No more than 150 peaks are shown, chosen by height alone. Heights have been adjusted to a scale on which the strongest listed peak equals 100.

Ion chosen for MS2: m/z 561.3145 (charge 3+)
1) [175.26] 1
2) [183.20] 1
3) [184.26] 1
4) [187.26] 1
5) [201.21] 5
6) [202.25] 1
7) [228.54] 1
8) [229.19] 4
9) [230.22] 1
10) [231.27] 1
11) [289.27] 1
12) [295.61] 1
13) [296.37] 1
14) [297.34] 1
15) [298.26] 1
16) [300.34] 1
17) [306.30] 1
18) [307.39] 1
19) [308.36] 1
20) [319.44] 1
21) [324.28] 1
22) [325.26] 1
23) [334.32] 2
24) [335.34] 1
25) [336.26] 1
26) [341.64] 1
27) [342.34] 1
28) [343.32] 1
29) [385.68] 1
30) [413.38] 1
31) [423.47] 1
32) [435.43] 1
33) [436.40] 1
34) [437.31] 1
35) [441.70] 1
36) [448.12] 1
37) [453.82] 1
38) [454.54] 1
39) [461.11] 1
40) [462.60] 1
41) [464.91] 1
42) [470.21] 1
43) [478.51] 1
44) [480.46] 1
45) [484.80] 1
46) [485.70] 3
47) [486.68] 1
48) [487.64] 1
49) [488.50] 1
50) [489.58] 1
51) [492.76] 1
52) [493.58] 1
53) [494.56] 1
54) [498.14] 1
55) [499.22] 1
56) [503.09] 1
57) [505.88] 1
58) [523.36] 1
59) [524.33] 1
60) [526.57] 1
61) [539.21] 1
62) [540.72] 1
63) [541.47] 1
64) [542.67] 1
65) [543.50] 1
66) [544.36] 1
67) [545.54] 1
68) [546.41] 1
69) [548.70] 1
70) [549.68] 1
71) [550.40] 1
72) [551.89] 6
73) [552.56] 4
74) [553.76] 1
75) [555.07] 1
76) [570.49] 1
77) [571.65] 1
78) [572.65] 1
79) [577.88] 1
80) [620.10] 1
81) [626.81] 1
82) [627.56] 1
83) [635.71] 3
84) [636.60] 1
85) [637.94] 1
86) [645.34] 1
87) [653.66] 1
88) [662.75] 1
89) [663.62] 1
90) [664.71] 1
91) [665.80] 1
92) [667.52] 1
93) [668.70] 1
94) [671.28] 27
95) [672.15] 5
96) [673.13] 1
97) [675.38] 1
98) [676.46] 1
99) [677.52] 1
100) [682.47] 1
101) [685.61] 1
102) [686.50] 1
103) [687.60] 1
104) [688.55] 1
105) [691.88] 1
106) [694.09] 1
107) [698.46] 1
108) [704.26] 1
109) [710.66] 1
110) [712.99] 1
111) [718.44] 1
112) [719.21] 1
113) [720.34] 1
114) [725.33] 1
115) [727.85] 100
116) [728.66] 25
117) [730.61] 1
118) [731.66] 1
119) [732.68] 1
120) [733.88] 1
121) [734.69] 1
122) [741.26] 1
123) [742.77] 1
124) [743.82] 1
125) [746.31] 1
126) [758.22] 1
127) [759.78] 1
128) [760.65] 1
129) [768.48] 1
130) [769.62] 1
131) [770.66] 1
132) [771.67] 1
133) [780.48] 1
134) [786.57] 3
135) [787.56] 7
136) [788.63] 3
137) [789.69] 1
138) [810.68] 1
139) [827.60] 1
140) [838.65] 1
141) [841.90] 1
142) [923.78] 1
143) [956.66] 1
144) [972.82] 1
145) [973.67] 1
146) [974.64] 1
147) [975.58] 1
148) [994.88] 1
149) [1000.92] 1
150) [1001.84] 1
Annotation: 635.71 is y11^2+, 671.28 is y12^2+, 727.85 is y13^2+, 485.70 is y13^3+, 229.19 is b2, 201.21 is a2
Sequence: DIIAQFALQEVGHLK
Confidence in the match: 0.60
Precursor neutral mass: 1680.922 Da

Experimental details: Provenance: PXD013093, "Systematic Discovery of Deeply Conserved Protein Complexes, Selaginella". The sample comes from Selaginella moellendorffii. Experimental condition: run type: fraction series; material: green tissue; extract: native protein extract, size exclusion chromatography; fraction: SEC fraction 26. The digestion used trypsin. Instrument for these spectra: Orbitrap Fusion Lumos. Low-resolution MS/MS; allow 0.5 m/z on fragment masses.